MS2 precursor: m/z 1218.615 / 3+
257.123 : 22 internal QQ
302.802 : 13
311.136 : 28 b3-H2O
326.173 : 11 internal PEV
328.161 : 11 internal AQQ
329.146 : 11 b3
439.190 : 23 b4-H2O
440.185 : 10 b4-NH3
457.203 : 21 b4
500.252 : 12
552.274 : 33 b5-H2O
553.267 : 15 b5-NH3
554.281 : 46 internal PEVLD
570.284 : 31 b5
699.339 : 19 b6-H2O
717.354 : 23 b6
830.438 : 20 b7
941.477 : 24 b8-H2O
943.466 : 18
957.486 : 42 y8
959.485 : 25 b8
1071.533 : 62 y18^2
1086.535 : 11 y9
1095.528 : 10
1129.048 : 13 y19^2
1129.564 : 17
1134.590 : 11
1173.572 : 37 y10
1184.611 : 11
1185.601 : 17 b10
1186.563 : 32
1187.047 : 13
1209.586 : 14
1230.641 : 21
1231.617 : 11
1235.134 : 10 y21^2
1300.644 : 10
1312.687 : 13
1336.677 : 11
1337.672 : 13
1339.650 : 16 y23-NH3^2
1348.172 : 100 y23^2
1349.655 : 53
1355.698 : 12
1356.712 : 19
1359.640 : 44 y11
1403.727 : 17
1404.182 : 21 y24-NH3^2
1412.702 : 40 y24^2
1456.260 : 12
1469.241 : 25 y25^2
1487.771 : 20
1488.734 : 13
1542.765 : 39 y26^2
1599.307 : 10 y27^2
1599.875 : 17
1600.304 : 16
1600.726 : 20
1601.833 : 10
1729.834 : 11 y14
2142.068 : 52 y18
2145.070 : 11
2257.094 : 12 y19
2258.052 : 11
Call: EAQQLFLEPEVLDPESVELKWSEPNEEELVK - very likely
Modified residues: none | Molecular formula: C164H253N37O57 | Bonds covered: 14 of 30 | Organism: Mus musculus

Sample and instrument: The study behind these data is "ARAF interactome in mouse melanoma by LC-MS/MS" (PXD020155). The sample was sourced from Mus musculus. Recorded for this sample: strain: NRAS-mutated mouse melanoma cells; material: cultured melanoma cells; medium: HAM F-12 with 10% fetal bovine serum; extract: anti-ARAF immunoprecipitation, on-bead tryptic digest. The peptides come from proteins digested with trypsin. Instrument: Q Exactive HF-X (fragmentation by HCD).